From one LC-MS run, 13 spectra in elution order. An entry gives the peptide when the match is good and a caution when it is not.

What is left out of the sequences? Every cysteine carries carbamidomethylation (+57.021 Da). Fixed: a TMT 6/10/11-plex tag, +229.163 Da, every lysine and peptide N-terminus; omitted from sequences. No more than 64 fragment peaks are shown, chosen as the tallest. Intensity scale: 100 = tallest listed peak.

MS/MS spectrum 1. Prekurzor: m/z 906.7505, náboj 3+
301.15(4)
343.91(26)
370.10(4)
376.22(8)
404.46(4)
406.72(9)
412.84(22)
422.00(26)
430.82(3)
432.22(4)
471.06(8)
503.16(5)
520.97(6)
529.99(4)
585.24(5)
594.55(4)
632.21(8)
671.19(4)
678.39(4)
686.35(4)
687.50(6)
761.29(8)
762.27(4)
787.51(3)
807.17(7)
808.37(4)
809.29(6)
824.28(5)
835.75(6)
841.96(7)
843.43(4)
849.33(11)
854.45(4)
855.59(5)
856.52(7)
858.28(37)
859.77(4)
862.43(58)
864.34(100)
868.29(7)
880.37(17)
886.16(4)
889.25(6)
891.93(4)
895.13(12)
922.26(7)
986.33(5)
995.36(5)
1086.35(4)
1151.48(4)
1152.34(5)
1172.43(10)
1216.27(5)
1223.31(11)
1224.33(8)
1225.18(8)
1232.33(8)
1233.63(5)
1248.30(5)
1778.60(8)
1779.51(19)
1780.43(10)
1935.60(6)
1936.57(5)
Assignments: 301.15 = b1, 343.91 = y4++, 376.22 = y1, 422.00 = y6-H3PO4++, 432.22 = b2, 503.16 = b3, 529.99 = y8-H3PO4++, 594.55 = y9-H3PO4++, 632.21 = b4, 686.35 = y4, 687.50 = y11-H3PO4++, 761.29 = b5, 762.27 = b5 M+1, 787.51 = y13-H3PO4++, 858.28 = b6-H2O, 1172.43 = b20++, 1778.60 = b15
Putative peptide: AMAEEDNGSIGEETDSS[Phospho]PGRK - medium; alternatively AMAEEDNGSIGEETDS[Phospho]SPGRK - very low
Neutral mass: 2717.230 Da

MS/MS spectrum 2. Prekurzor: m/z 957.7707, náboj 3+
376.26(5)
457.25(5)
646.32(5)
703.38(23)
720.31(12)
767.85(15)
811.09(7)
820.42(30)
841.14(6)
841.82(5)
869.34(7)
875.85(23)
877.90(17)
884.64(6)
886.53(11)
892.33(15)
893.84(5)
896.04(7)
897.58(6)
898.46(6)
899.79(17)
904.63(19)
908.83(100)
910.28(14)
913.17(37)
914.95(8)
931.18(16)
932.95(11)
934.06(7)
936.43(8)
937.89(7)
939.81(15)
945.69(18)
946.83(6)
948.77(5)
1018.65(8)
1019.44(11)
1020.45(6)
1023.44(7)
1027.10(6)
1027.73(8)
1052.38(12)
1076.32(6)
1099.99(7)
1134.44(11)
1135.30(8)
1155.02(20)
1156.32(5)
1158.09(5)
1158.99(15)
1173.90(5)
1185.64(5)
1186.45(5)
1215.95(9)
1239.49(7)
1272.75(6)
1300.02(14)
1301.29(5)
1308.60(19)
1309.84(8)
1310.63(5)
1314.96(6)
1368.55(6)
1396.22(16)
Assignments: 376.26 = y1, 703.38 = b11++ or y5-NH3, 720.31 = y5 or b5, 767.85 = b12++, 820.42 = y13-H3PO4++, 869.34 = y13++, 875.85 = b14-H3PO4++, 877.90 = y14-H3PO4++, 936.43 = y7, 1019.44 = b8, 1020.45 = b8 M+1, 1023.44 = y8, 1027.73 = b17-H3PO4++ or y17-H3PO4++, 1134.44 = b9, 1368.55 = y11-H3PO4
Putative peptide: TNSSTGLEDRDEFS[Phospho]SSEGTGEK - fairly high; alternatively TNSSTGLEDRDEFSS[Phospho]SEGTGEK - very low
Chemical formula: C108[13C]8H186N29[15N]2O51P
Neutral mass: 2870.290 Da
Order not shown by the fragments: T1-E8, R10-E12, F13-S14, S16-E21

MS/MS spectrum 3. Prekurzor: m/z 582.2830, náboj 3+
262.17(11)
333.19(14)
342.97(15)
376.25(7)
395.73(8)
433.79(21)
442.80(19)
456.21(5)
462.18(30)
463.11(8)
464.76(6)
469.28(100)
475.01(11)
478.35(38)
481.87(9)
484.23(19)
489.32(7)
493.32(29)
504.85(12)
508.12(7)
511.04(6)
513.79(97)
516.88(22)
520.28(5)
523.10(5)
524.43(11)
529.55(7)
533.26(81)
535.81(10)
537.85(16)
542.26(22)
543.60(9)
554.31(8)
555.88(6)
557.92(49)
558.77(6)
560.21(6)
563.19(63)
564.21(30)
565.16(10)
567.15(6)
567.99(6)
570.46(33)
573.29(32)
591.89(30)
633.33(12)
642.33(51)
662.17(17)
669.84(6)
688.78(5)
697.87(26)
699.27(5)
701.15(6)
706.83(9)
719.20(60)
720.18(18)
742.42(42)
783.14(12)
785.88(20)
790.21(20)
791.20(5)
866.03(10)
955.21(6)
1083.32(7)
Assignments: 333.19 = y3, 395.73 = y8++, 462.18 = y4, 463.11 = y4 M+1, 464.76 = b8-H3PO4++, 469.28 = b7-H2O++, 478.35 = b7++, 481.87 = y10++, 493.32 = b9-H3PO4++, 513.79 = b8++, 533.26 = b9-H2O++, 542.26 = b9++, 563.19 = y5, 564.21 = y5 M+1, 591.89 = b10++, 633.33 = b11-H2O++, 642.33 = b11++, 662.17 = y6, 697.87 = b12-H2O++, 706.83 = b12++, 719.20 = y7, 720.18 = y7 M+1, 742.42 = b13++, 783.14 = b5, 785.88 = b14++, 790.21 = y8, 791.20 = y8 M+1, 955.21 = b7, 1083.32 = b9
Putative peptide: S[Phospho]TGDITAAGVTEASR - low; alternatively ST[Phospho]GDITAAGVTEASR - very low
Neutral mass: 1743.827 Da

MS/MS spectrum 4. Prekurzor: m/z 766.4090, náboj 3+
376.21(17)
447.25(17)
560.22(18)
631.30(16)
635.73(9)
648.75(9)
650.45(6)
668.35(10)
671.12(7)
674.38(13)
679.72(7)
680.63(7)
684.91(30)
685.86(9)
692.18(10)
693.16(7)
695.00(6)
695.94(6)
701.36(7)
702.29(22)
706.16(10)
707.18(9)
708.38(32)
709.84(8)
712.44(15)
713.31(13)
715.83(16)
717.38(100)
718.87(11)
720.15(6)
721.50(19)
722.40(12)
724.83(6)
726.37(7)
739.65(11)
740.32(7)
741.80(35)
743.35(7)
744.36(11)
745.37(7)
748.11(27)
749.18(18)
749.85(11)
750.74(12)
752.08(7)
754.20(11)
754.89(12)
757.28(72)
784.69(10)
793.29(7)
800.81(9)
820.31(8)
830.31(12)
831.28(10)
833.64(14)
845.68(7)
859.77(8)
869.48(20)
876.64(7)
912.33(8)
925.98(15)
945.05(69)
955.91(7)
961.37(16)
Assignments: 376.21 = y1, 447.25 = y2, 560.22 = y3, 631.30 = y4, 635.73 = b9-H3PO4++ or y15+++, 684.91 = b9++, 702.29 = y5, 820.31 = b13-H3PO4++, 830.31 = y6, 869.48 = b13++, 912.33 = b15-H3PO4++ or y7-NH3, 925.98 = b14++, 961.37 = b15++
Putative peptide: YRSDVHT[Phospho]EAVQAALAK - low; alternatively YRS[Phospho]DVHTEAVQAALAK - very low; alternatively Y[Phospho]RSDVHTEAVQAALAK - very low
Neutral mass: 2296.205 Da

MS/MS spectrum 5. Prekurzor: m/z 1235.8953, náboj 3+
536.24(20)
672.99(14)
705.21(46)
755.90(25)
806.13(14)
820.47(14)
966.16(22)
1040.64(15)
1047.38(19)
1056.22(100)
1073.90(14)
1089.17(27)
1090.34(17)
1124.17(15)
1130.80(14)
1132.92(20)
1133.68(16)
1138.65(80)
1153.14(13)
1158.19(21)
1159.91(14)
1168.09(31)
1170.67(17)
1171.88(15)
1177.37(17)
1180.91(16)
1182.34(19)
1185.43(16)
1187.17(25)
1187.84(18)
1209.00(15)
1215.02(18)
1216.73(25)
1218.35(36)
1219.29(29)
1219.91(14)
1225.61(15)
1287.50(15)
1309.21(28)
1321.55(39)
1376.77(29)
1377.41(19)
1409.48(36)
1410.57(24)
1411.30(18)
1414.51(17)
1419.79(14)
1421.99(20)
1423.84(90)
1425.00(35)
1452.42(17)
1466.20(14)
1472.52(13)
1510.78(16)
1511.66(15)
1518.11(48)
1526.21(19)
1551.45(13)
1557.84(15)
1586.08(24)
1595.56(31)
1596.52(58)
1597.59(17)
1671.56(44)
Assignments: 536.24 = y2, 705.21 = y11++, 755.90 = y12++, 806.13 = y5, 820.47 = y13++, 966.16 = y6, 1056.22 = y19++, 1089.17 = b8 or b19-H2O++, 1124.17 = y8, 1168.09 = y21-H2O++, 1177.37 = y21++, 1225.61 = y22++ or y9, 1309.21 = y23++, 1321.55 = b25-H3PO4++, 1409.48 = y11, 1410.57 = y11 M+1, 1452.42 = y26++, 1510.78 = y12, 1511.66 = y12 M+1, 1518.11 = y28-H3PO4++, 1595.56 = b12
Putative peptide: VDEETSQAS[Phospho]PLEGGGSNVETPSTSACGNVCK - medium; alternatively VDEETS[Phospho]QASPLEGGGSNVETPSTSACGNVCK - very low; alternatively VDEET[Phospho]SQASPLEGGGSNVETPSTSACGNVCK - very low; alternatively VDEETSQASPLEGGGS[Phospho]NVETPSTSACGNVCK - very low
Neutral mass: 3704.664 Da

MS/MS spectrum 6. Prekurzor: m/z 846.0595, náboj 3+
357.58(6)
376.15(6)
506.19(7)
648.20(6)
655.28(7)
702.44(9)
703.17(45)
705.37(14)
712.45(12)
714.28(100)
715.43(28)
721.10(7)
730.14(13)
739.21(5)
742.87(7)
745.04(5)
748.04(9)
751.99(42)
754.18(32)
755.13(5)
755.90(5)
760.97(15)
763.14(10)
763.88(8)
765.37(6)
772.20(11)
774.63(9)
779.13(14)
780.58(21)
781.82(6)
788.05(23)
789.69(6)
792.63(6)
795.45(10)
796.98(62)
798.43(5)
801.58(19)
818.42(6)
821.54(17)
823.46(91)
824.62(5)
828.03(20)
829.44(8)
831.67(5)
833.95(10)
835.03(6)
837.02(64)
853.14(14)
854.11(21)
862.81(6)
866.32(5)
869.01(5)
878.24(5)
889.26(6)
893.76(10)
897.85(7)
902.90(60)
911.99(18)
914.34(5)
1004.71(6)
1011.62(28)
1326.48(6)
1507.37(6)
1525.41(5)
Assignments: 357.58 = y4++, 376.15 = y1, 506.19 = y7++, 648.20 = b8++, 712.45 = b9++, 714.28 = y4, 715.43 = y4 M+1, 754.18 = b10-H2O++, 763.14 = b10++ or b11-H3PO4++, 779.13 = b4-H2O, 795.45 = y5-H2O, 796.98 = b4, 821.54 = y13-H3PO4++, 853.14 = b12-H2O++, 862.81 = b13-H3PO4++, 866.32 = b5-H2O, 902.90 = b13-H2O++, 911.99 = b13++, 914.34 = y6, 1011.62 = y7, 1326.48 = b9-H3PO4, 1507.37 = b10-H2O, 1525.41 = b10
Putative peptide: RDS[Phospho]ESES[Phospho]DETPTVPQLK - low; alternatively RDS[Phospho]ES[Phospho]ESDETPTVPQLK - very low; alternatively RDSES[Phospho]ES[Phospho]DETPTVPQLK - very low
Neutral mass: 2535.157 Da

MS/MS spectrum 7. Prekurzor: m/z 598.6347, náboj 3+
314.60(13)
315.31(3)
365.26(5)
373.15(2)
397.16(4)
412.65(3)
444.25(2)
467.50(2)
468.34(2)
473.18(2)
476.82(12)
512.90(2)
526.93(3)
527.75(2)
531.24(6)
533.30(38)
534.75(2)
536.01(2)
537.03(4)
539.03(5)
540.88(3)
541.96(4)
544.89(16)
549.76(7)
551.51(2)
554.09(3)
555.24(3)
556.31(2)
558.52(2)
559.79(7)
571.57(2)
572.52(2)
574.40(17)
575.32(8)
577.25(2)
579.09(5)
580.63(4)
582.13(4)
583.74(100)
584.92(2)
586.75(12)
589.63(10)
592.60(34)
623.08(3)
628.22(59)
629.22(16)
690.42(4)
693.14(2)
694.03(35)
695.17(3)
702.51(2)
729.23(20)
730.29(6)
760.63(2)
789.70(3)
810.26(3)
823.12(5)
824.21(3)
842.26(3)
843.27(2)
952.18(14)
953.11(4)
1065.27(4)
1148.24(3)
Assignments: 314.60 = y6++, 365.26 = y7++, 531.24 = y5, 533.30 = b7++, 537.03 = a3, 583.74 = b8++, 592.60 = parent-H2O+++, 628.22 = y6, 629.22 = y6 M+1, 694.03 = b4, 695.17 = b4 M+1, 729.23 = y7, 730.29 = y7 M+1, 810.26 = b13++, 823.12 = b5, 824.21 = b5 M+1, 842.26 = y8, 843.27 = y8 M+1, 952.18 = b6, 953.11 = b6 M+1, 1065.27 = b7
Putative peptide: S[Phospho]PAEEELTPSAVVR - high
Chemical formula: C71[13C]4H126N18[15N]O29P
Neutral mass: 1792.882 Da
Order not shown by the fragments: S1-E4, S10-V13

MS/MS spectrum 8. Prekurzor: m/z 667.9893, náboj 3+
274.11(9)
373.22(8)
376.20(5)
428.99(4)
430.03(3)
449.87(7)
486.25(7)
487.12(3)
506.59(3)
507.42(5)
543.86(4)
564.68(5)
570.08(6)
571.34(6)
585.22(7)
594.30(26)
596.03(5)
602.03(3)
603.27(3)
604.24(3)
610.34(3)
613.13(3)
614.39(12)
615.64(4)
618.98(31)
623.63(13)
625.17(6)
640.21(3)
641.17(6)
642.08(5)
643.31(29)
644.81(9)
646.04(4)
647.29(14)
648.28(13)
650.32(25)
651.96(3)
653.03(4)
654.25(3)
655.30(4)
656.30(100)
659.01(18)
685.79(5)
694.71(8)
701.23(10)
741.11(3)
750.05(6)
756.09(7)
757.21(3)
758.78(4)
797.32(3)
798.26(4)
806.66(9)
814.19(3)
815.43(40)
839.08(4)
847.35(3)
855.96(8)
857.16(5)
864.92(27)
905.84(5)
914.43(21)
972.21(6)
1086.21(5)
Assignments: 274.11 = y2, 373.22 = y3, 486.25 = y4, 487.12 = y4 M+1, 594.30 = b8++, 614.39 = y5, 623.63 = y11++, 625.17 = b3, 694.71 = b10++, 701.23 = y6, 758.78 = b11++, 815.43 = y7 or b12++, 855.96 = b13-H2O++, 864.92 = b13++, 914.43 = b14++
Putative peptide: S[Phospho]LDMTDNTNSQLVVR - fairly high; alternatively SLDMT[Phospho]DNTNSQLVVR - very low
Chemical formula: C76[13C]4H138N22[15N]O32PS
Neutral mass: 2000.946 Da
Order not shown by the fragments: S1-D3, T5-T8

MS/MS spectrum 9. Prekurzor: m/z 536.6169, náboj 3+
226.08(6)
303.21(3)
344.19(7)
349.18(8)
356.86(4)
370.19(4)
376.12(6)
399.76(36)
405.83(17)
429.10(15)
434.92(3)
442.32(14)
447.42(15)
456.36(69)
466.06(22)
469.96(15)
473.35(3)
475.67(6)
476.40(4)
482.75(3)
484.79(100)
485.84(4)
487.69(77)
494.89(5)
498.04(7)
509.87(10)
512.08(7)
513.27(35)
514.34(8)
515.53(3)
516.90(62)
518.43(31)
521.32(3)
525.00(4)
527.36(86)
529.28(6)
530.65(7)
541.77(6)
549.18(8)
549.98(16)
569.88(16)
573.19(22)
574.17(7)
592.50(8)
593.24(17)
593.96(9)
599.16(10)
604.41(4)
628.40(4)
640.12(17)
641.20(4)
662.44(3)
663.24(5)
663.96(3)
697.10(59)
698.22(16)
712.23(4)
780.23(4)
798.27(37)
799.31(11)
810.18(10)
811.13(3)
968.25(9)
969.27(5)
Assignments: 349.18 = y6++, 399.76 = b5++, 405.83 = y7++, 429.10 = y4-H3PO4, 447.42 = b6-H2O++, 456.36 = b6++, 469.96 = y3, 475.67 = b7-H2O++, 484.79 = b7++, 518.43 = y9++, 569.88 = b9++, 573.19 = b3, 574.17 = b3 M+1, 599.16 = y6-H3PO4, 604.41 = b10-H3PO4++, 640.12 = y5, 641.20 = y5 M+1, 697.10 = y6, 698.22 = y6 M+1, 712.23 = y7-H3PO4, 798.27 = b5, 799.31 = b5 M+1, 810.18 = y7, 811.13 = y7 M+1
Putative peptide: LTEPQLGLGS[Phospho]QR - high
Chemical formula: C63[13C]4H116N18[15N]O24P
Neutral mass: 1606.829 Da
Order not shown by the fragments: L1-E3, P4-Q5, L8-G9, S10-R12

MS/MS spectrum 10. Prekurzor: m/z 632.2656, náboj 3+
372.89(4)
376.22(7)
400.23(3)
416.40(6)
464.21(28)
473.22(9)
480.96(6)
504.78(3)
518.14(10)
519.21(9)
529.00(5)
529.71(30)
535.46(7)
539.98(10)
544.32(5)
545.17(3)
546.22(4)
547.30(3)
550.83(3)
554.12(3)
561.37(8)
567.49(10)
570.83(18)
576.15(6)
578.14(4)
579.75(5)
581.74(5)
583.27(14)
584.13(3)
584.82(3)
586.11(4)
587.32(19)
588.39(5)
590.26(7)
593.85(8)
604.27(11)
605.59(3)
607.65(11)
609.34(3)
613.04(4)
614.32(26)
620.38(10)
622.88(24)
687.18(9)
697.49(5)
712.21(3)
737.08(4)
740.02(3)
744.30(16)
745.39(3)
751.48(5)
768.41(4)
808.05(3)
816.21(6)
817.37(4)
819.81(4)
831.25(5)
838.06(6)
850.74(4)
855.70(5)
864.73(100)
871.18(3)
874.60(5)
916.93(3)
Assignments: 518.14 = b3, 529.71 = b7++, 587.32 = b8++, 614.32 = b4-NH3
Putative peptide: NSSLLS[Phospho]FDSEDENE - very low; alternatively NSSLLSFDS[Phospho]EDENE - very low
Neutral mass: 1893.775 Da

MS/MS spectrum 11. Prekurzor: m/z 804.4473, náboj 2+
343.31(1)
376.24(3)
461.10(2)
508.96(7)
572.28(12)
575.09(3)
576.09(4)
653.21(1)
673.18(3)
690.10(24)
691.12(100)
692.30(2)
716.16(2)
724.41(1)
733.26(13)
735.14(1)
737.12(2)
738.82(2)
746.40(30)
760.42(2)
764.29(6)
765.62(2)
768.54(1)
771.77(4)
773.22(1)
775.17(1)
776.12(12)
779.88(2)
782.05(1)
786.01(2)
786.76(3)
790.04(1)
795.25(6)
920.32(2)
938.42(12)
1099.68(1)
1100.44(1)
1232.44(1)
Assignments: 376.24 = y1, 572.28 = y3, 795.25 = parent-H2O++, 938.42 = b6-H3PO4 or y6-NH3
Putative peptide: IFYTTT[Phospho]PVK - very low; alternatively IFYT[Phospho]TTPVK - very low; alternatively IFYTT[Phospho]TPVK - very low; alternatively IFY[Phospho]TTTPVK - very low
Neutral mass: 1606.880 Da

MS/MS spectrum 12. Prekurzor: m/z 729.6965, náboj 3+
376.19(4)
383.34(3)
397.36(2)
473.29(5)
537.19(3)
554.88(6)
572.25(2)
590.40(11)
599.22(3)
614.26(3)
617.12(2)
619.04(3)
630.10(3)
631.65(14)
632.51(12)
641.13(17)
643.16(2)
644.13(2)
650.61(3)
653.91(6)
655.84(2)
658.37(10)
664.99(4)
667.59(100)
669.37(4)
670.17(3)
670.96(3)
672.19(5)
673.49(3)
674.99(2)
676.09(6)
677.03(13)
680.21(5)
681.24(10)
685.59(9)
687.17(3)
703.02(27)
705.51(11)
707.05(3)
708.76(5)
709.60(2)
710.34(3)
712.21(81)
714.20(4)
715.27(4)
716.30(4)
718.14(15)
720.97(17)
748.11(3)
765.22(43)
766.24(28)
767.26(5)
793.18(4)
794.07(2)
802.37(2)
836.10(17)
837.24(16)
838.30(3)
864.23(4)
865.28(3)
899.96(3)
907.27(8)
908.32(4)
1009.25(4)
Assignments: 537.19 = y4, 590.40 = b9++, 631.65 = b10-H2O++, 641.13 = b10++, 667.59 = b11-H2O++, 680.21 = b4, 703.02 = b12-H2O++, 712.21 = b12++, 765.22 = y6, 793.18 = b5, 794.07 = b5 M+1, 836.10 = y7, 864.23 = b6, 865.28 = b6 M+1, 907.27 = y8, 908.32 = y8 M+1
Putative peptide: S[Phospho]AVLLADEATAAPMFTNR - fairly high
Chemical formula: C89[13C]4H153N23[15N]O32PS
Neutral mass: 2186.068 Da
Order not shown by the fragments: S1-L4, D7-A9, P13-M14, F15-R18

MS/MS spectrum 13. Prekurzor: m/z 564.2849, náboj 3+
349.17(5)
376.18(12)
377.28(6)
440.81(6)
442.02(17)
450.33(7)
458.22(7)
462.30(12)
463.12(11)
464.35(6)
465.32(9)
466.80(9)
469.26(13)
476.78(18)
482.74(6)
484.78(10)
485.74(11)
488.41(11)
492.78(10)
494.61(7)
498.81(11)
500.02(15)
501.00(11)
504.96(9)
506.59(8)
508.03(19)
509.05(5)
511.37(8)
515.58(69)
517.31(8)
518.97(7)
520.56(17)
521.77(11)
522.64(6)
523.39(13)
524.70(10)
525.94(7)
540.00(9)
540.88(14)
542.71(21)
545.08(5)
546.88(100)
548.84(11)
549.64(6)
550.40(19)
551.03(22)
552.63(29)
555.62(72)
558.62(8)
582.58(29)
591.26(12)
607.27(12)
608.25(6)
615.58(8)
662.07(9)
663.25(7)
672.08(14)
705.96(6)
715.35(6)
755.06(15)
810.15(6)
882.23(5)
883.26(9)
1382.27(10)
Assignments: 349.17 = y3, 462.30 = y4, 469.26 = y8++, 515.58 = b6++, 542.71 = y9++, 551.03 = b7++, 558.62 = parent-H2O+++, 591.26 = y5, 607.27 = b3, 608.25 = b3 M+1, 615.58 = b8++, 672.08 = b9++, 715.35 = b10++, 882.23 = b5
Putative peptide: S[Phospho]PLFQFAEISSR - fairly high
Chemical formula: C71[13C]4H117N17[15N]O24P
Neutral mass: 1689.833 Da
Order not shown by the fragments: S1-L3, S11-R12

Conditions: Source organism: Mus musculus. The study asks which genetic factors drive protein phosphorylation across genetically diverse mice. Heart, kidney and liver from one male and one female mouse of each of 58 Collaborative Cross strains were profiled for proteins, phosphopeptides and transcripts. Phosphorylation QTL were mapped and mediation analysis identified kinases and other regulators. Each run is a TMT multiplex of many mice. Urea lysis, reduction/alkylation, Lys-C/trypsin digestion, TMT16plex (heart, kidney) or TMT11plex (liver) labelling with pooled reference channel, Fe-NTA phosphopeptide enrichment; nanoLC on Orbitrap Eclipse/Lumos, SPS-MS3, FAIMS. Experimental condition: strain: Collaborative Cross strains (mixed in multiplex); material: liver; treatment: fasted 6 hours; extract: Fe-NTA phosphopeptide enrichment; multiplexed samples: male and female mice of 58 Collaborative Cross strains plus pooled reference. Cleavage enzyme: trypsin. Peptide fragmentation: CID. Expect fragment mass errors of up to 0.5 m/z.